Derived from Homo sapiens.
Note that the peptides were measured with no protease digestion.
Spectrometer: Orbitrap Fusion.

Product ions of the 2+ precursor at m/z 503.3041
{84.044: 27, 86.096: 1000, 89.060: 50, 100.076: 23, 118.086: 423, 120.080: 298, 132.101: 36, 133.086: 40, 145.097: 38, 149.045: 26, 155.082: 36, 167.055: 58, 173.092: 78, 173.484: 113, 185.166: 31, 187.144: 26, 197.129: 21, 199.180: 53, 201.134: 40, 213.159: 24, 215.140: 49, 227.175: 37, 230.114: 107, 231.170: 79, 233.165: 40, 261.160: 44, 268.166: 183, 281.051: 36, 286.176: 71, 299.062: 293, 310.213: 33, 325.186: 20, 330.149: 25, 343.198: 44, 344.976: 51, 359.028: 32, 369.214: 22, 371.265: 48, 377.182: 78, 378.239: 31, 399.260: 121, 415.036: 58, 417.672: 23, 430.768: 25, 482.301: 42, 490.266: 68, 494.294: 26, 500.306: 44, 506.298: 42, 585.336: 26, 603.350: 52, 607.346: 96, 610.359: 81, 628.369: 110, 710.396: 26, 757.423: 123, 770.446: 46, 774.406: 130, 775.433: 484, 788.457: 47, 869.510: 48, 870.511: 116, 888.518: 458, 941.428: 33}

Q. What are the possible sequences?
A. ATLITQFLV, almost certain

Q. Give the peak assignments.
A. 84.044 Q-NH3 immonium, 86.096 L/I immonium, 100.076 y1-H2O+, 118.086 y1+, 120.080 F immonium, 145.097 a2+, 155.082 b2-H2O+, 173.092 b2+, 187.144 internal TL-CO, 197.129 internal TL-H2O, 199.180 internal LI-CO, 213.159 y2-H2O+, 215.140 internal TL, 227.175 internal LI, 230.114 internal TQ, 231.170 y2+, 233.165 internal FL-CO, 261.160 internal FL, 268.166 b3-H2O+, 286.176 b3+, 325.186 internal ITQ-H2O, 343.198 internal ITQ, 371.265 a4+, 377.182 internal TQF, 378.239 y3+, 399.260 b4+, 482.301 b5-H2O+, 490.266 internal ITQF, 494.294 precursor-H2O++, 500.306 b5+, 506.298 y4+, 607.346 y5+, 610.359 b6-H2O+, 628.369 b6+, 757.423 b7-H2O+, 775.433 b7+, 870.511 b8-H2O+, 888.518 b8+